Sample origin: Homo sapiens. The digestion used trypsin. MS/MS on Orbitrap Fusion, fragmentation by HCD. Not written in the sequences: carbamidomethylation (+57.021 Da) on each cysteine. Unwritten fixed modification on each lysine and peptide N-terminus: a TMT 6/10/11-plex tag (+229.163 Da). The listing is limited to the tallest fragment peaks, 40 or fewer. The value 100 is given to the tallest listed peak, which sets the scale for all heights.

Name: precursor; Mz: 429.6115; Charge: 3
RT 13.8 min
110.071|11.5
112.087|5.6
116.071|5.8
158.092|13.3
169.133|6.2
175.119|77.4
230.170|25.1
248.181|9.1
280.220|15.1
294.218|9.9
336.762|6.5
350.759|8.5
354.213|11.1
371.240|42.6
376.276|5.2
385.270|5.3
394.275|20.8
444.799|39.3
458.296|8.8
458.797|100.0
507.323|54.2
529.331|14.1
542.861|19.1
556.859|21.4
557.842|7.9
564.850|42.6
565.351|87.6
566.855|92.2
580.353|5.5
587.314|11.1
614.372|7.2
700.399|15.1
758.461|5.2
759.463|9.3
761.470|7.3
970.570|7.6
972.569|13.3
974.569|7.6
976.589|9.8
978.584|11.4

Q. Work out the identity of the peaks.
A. y(1)+ +R 175.12; y(3)+ +PV 371.24; y(5)+ +SE 587.31; y(6)+ +L 700.40; b(1)++ +K 294.22; b(2)++ +L 350.76; b(3)++ +S 394.28; b(4)++ +E 458.80; b(5)++ +P 507.32; b(6)++ +V 556.86; y(1)-NH3+ 158.09; y(3)-NH3+ 354.21; b(3)-H2O++ 385.27; immonium R-NH3 112.09; intact tag 230.17

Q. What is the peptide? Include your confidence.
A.
* KLSEPVR (prob. 99%)